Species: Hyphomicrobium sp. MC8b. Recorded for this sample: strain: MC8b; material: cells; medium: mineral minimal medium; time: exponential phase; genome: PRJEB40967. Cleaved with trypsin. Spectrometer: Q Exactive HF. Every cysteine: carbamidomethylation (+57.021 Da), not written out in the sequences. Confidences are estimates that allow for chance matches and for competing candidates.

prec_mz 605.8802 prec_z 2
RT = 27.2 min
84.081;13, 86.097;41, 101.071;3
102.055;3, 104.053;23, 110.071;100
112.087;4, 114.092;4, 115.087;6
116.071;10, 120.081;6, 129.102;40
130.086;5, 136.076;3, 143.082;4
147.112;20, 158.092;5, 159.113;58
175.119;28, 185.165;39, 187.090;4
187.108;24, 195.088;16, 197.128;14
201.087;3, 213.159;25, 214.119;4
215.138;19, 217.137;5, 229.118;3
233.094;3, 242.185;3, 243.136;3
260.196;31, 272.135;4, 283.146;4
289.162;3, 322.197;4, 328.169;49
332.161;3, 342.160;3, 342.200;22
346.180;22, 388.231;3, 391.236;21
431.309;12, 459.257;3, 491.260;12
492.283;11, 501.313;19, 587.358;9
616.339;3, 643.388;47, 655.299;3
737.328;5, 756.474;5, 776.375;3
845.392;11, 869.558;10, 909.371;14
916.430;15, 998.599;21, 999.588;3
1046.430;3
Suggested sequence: LVELIPDKKR
Conf.: 50%
Not ruled out: IVELIPDKKR 50%
I/L variants: identical fragment masses.
Precursor neutral mass: 1209.746 Da
Peak annotations, assuming the first: 175.119 y1; 431.309 y3; 643.388 y5; 322.197 y5 2+; 756.474 y6; 869.558 y7; 998.599 y8; 213.159 b2; 342.200 b3; 158.092 y1-NH3; 185.165 a2; 84.081 imm K-NH3; 86.097 imm L/I; 102.055 imm E; 112.087 imm R-NH3
Likely also present: HGFNAGALHGDMDQTSR [z=3] - 195.088 b2; 491.260 y4; 655.299 b7; 737.328 y6; 909.371 y8; 1046.430 y9